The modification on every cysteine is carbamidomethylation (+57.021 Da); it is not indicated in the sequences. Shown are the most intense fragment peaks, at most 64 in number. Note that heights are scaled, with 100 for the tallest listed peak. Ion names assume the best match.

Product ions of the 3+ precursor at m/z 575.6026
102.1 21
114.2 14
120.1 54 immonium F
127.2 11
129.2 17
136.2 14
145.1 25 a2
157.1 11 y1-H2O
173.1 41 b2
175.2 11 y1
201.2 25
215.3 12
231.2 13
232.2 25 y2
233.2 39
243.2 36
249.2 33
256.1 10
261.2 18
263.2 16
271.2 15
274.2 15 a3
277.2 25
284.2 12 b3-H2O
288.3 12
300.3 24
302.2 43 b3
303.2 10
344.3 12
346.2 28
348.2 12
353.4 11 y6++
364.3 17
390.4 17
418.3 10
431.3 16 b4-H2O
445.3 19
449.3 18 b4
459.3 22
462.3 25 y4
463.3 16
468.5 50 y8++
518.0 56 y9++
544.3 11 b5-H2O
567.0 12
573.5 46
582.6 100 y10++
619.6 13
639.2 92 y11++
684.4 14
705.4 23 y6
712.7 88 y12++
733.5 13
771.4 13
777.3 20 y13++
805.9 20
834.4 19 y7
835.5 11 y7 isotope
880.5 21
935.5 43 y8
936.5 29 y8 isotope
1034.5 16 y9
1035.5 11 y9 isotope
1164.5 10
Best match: N(deam)GEFIEVTEKDTEGR (prob. 0.90)
Modified residues: deamidation on N1
Chemical formula: C72H113N19O30
Theoretical neutral mass: 1723.7901 Da
Mass error: -2.4 ppm
Bonds covered: 11 of 14
Measured neutral mass: 1723.786 Da

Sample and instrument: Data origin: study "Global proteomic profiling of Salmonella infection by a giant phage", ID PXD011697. Origin (species): Salmonella phage SPN3US. Conditions of this sample: material: cells; medium: M9CA medium with glucose. Enzymatic digestion was performed using trypsin. Mass spectrometer used: Orbitrap Fusion Lumos. Fragment tolerance: 0.5 m/z.